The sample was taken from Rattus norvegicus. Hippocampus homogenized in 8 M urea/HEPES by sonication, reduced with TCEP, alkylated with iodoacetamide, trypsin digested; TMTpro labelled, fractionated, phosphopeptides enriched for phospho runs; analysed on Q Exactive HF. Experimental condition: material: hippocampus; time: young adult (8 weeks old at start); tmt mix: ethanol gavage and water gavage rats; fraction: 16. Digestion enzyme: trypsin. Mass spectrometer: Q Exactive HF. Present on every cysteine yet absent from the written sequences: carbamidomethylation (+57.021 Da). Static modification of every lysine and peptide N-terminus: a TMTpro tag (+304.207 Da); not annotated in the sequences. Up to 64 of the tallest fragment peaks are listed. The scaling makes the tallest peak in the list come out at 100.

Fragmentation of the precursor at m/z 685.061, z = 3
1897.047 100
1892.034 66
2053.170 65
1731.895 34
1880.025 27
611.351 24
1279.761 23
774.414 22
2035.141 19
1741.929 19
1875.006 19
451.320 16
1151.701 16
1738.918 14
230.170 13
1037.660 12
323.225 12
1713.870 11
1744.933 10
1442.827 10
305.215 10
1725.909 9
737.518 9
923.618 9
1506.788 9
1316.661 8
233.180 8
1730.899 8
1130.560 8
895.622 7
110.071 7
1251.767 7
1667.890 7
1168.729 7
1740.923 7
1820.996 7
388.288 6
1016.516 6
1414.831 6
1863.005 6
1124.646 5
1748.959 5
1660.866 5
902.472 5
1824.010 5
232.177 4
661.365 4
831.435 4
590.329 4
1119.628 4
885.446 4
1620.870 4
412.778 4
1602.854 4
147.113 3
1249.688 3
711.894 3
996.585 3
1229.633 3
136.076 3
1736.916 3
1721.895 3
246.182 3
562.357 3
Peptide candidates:
  KSVNNQYCK (almost certain)
Monoisotopic mass: 2052.1608 Da
Cleavages seen: 8 of 8
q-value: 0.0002
From protein: protein-tyrosine-phosphatase (Ptpn3, A0ABK0L0K4)
Residues the ladder does not order: none
Marked peaks: 136.076 = immonium Y, 305.215 = tag ion, 412.778 = b_2++, 451.320 = y_1, 611.351 = y_2, 737.518 = b_1, 774.414 = y_3, 885.446 = y_4-NH3, 895.622 = a_3, 902.472 = y_4, 923.618 = b_3, 1016.516 = y_5, 1037.660 = b_4, 1130.560 = y_6, 1151.701 = b_5, 1229.633 = y_7, 1251.767 = a_6, 1279.761 = b_6, 1316.661 = y_8, 1414.831 = a_7, 1442.827 = b_7, 1602.854 = b_8, 2053.170 = precursor